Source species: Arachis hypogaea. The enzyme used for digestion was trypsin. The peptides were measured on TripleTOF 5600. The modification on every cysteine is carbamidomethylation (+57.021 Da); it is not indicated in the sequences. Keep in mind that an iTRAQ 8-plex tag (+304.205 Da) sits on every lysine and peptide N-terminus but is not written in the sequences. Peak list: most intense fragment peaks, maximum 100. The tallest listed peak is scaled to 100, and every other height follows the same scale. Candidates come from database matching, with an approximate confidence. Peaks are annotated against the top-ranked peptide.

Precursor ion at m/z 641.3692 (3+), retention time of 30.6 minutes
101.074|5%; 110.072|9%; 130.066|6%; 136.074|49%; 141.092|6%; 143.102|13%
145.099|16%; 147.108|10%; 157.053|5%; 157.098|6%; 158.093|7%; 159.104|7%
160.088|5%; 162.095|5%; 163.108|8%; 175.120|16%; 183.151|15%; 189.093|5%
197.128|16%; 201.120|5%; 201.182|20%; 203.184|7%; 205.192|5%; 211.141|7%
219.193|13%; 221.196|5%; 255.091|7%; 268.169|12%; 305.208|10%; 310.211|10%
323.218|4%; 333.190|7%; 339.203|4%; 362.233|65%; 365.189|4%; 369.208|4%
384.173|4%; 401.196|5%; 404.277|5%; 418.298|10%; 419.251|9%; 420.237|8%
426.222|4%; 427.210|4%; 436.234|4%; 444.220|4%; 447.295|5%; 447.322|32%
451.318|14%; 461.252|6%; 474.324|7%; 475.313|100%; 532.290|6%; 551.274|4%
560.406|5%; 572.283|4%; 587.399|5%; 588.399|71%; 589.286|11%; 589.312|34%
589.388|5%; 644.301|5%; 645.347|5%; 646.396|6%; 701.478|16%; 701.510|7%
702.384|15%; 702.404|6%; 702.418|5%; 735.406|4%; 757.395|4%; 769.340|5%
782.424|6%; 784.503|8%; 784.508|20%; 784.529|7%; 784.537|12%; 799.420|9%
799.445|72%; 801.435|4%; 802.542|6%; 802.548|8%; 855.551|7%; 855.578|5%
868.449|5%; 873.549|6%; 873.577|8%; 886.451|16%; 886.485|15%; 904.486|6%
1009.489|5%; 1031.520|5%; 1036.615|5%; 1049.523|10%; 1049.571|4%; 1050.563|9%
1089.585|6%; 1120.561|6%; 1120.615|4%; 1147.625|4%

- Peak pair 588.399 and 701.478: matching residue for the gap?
  Here the gap is 113.079, a match for leucine or isoleucine (L/I) with its residue mass of 113.084.

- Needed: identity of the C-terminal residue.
  It is arginine (R).

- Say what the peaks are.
  - 175.120: y(1) +R
- 333.190: y(3) +GT
- 461.252: y(4) +Q
- 532.290: y(5) +A
- 589.312: y(6) +G
- 702.384: y(7) +L
- 799.445: y(8) +P
- 886.485: y(9) +S
- 1049.523: y(10) +Y
- 1120.561: y(11) +A
- 362.233: b(1) +G
- 475.313: b(2) +I
- 588.399: b(3) +I
- 701.478: b(4) +I
- 802.542: b(5) +T
- 873.577: b(6) +A
- 1036.615: b(7) +Y
- 158.093: y(1)-NH3
- 444.220: y(4)-NH3
- 572.283: y(6)-NH3
- 782.424: y(8)-NH3
- 868.449: y(9)-H2O
- 1031.520: y(10)-H2O
- 784.529: b(5)-H2O
- 855.551: b(6)-H2O
- 447.322: a(2)
- 560.406: a(3)
- 339.203: PLGA internal
- 136.074: Imm-Y

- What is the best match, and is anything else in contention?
  1) GIIITAYSPLGAQGTR - 99%

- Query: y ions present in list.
  y1, y3, y4, y5, y6, y7, y8, y9, y10 and y11.

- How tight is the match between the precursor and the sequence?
  With a calculated m/z of 641.3719, the error comes to -4.3 ppm.

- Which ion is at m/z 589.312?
  The peak at m/z 589.312 comes from y(6), that is, the last 6 residues (GAQGTR), charge 1+.

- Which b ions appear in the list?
  b1, b2, b3, b4, b5, b6 and b7.